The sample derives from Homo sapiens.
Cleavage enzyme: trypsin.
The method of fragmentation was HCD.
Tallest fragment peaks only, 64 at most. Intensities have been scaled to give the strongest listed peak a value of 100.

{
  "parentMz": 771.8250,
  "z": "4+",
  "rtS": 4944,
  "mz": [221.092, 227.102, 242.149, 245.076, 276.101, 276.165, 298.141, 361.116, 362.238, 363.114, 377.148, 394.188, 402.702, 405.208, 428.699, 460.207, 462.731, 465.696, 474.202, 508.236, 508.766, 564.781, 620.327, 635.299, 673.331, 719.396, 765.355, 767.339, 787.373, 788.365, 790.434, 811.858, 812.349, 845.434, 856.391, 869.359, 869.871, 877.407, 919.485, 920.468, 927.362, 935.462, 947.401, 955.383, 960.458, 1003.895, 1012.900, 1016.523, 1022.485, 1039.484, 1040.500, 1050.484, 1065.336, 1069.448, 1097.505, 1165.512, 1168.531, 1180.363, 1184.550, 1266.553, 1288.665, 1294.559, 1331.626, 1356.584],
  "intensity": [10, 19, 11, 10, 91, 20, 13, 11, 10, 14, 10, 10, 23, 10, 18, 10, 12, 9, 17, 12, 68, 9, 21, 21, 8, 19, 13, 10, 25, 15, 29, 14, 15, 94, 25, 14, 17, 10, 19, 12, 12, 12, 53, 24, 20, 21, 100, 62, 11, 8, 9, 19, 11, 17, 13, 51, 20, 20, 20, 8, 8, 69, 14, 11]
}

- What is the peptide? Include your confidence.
  LYHTTGNC[Carbamidomethyl]IN[Deamidated]GDDC[Carbamidomethyl]MFSHDPLTEETR
Certainty: 0.99

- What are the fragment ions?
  {"276.17": "y2", "394.19": "b7++", "405.21": "y3", "465.70": "b8-NH3++", "474.20": "b8++", "635.30": "y5", "673.33": "b6", "787.37": "b7", "811.86": "y13++", "845.43": "y7", "869.36": "y14++", "947.40": "b8", "955.38": "y16++", "960.46": "y8", "1003.90": "y17-H2O++", "1012.90": "y17++", "1069.45": "y18++", "1097.51": "y9", "1184.55": "y10", "1331.63": "y11"}

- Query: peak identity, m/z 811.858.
  m/z 811.858 is due to y13++, that is, the last 13 residues (CMFSHDPLTEETR), charge 2+.

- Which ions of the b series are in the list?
  b6, b7 and b8.

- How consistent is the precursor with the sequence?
  The calculated m/z comes out at 771.8247, for an error of +0.4 ppm.

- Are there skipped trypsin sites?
  Count: 0.